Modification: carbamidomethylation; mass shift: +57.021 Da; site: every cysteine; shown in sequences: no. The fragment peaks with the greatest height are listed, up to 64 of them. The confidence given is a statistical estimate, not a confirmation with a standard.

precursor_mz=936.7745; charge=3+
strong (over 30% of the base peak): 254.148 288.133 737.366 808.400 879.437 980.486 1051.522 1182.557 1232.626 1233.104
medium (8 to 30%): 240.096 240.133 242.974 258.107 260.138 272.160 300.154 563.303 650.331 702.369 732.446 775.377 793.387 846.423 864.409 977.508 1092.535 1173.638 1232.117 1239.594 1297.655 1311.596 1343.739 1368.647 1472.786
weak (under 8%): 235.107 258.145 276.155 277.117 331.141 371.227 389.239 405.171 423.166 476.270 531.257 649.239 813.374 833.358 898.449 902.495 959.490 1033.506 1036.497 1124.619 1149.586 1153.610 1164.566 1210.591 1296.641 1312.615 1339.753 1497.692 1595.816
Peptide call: EKLCYVALDFEQEMATAASSSSLEK at M+1
Probability correct: 90%
PTMs: only the fixed ones
Observed mass: 2807.302 Da (M+1 peak)
Stretches of unproven order: E1-K2, Y5-V6, A7-L8, E24-K25
Fragment ions: 276.155 [y2+]; 389.239 [y3+]; 476.270 [y4+]; 563.303 [y5+]; 650.331 [y6+]; 737.366 [y7+]; 808.400 [y8+]; 879.437 [y9+]; 980.486 [y10+]; 1051.522 [y11+]; 1182.557 [y12+]; 1311.596 [y13+]; 258.145 [b2+]; 371.227 [b3+]; 531.257 [b4+]; 793.387 [b6+]; 977.508 [b8+]; 1092.535 [b9+]; 1239.594 [b10+]; 1368.647 [b11+]; 813.374 [b13++]; 1033.506 [y11-H2O+]; 1164.566 [y12-H2O+]; 240.133 [b2-H2O+]; 775.377 [b6-H2O+]; 846.423 [b7-H2O+]; 959.490 [b8-H2O+]; 240.096 [internal-EQ-H2O]; 258.107 [internal-EQ]; 277.117 [internal-FE]; 300.154 [internal-ALD]; 423.166 [internal-CYV]

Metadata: Biological source: Homo sapiens. Conditions of this sample: run type: fraction series; material: primary fibroblasts, quiescent; genotype: mixed 1:1: Atg5 knockout and wild type with vector; method: SILAC 13C6 Arg/Lys heavy (wild type) vs light (Atg5-/-), high-pH fractionation, Q Exactive; silac mix: heavy wild type plus vector, light Atg5-/-; fraction: fraction 7. Protease used: trypsin. How were the ions fragmented? By HCD.